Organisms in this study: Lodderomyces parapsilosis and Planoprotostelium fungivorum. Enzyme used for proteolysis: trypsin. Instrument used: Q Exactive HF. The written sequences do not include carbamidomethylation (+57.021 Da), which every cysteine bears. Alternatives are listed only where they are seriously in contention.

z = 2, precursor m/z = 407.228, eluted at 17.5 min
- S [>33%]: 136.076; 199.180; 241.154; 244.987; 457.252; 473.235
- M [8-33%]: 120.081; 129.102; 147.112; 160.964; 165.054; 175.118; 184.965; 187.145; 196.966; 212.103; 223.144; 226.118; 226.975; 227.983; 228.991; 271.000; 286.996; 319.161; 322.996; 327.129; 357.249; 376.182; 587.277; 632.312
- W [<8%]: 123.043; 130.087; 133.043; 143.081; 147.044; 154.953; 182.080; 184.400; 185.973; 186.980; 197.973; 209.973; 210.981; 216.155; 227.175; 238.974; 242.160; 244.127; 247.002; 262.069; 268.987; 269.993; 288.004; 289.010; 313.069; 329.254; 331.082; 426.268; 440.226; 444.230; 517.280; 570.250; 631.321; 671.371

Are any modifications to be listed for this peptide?
No modification to report.

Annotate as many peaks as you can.
m/z 147.112: y1
m/z 319.161: y3
m/z 376.182: y4
m/z 473.235: y5
m/z 587.277: y6
m/z 227.175: b2
m/z 129.102: y1-H2O
m/z 130.087: y1-NH3
m/z 244.127: y2-H2O
m/z 570.250: y6-NH3
m/z 199.180: a2
m/z 212.103: int(PGG)
m/z 327.129: int(PGGD)

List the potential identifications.
LINPGGDK, very strong

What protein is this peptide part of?
GPN-loop GTPase 3 (PROFUN_06227, A0A2P6MZ27, Planoprotostelium fungivorum), residues 212 to 219.

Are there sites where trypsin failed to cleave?
It has none.

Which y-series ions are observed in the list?
y1, y3, y4, y5 and y6.

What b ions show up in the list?
b2.